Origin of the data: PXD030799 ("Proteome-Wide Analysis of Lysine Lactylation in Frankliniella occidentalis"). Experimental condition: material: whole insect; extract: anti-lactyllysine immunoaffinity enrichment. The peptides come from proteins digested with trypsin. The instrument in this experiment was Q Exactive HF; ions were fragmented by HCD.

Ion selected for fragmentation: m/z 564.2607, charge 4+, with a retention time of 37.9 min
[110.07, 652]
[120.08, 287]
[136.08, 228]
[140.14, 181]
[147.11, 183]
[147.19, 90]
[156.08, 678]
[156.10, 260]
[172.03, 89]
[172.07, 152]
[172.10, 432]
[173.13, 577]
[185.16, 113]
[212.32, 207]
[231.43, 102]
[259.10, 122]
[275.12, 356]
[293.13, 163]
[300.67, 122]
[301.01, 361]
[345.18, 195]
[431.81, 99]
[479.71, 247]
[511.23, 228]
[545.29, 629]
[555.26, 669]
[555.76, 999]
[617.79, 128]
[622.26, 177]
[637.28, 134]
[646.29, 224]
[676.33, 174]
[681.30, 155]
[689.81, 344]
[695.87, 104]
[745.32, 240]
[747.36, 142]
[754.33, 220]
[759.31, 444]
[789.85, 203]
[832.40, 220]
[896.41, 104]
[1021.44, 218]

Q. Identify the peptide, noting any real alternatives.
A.
  SLQK(lac)M(ox)AESGNVYVHDVDHH 90%

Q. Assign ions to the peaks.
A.
  110.07 Imm-H
  136.08 Imm-Y
  156.08 y1
  172.07 internal GN
  173.13 a2
  259.10 internal SGN
  275.12 y2-H2O
  293.13 y2
  511.23 y8^2
  617.79 y10^2
  622.26 y5
  637.28 y11-H2O^2
  646.29 y11^2
  676.33 b5
  681.30 y12-NH3^2
  689.81 y12^2
  745.32 y13-H2O^2
  747.36 b6
  754.33 y13^2
  759.31 y6
  789.85 y14^2
  1021.44 y8

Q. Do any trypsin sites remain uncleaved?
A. Zero missed sites.

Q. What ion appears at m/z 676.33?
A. The ion b5 gives the peak at m/z 676.33; it corresponds to the first 5 residues (SLQKM), charge 1+.